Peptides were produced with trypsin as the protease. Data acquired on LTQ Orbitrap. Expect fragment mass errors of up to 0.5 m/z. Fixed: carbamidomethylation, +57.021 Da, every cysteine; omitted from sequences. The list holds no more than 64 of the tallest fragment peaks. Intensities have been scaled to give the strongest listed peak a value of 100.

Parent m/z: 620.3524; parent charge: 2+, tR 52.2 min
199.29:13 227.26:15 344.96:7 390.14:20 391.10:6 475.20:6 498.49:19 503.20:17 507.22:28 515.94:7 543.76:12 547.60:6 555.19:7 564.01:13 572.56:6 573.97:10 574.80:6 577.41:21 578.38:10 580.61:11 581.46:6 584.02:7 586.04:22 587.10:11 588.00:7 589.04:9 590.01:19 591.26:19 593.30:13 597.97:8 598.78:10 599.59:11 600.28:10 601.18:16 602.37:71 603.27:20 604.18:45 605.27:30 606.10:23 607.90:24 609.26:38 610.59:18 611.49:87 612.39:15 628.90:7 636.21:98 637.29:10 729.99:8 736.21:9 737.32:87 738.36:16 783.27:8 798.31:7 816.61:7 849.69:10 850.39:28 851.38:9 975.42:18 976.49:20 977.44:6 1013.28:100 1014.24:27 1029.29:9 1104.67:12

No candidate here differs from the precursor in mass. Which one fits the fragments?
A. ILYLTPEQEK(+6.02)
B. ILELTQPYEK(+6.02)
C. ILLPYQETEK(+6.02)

Answer A: ILYLTPEQEK(+6.02).

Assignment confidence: 0.99
Marked peaks: y5 = 636.21; y6 = 737.32; y7 = 850.39; y8 = 1013.28; y8 2+ = 507.22; b3 = 390.14; b4 = 503.20; b5 = 604.18; a4 = 475.20; precursor-H2O 2+ = 611.49; b3 isotope = 391.10; y5 isotope = 637.29; y6 isotope = 738.36; y7 isotope = 851.38; y8 isotope = 1014.24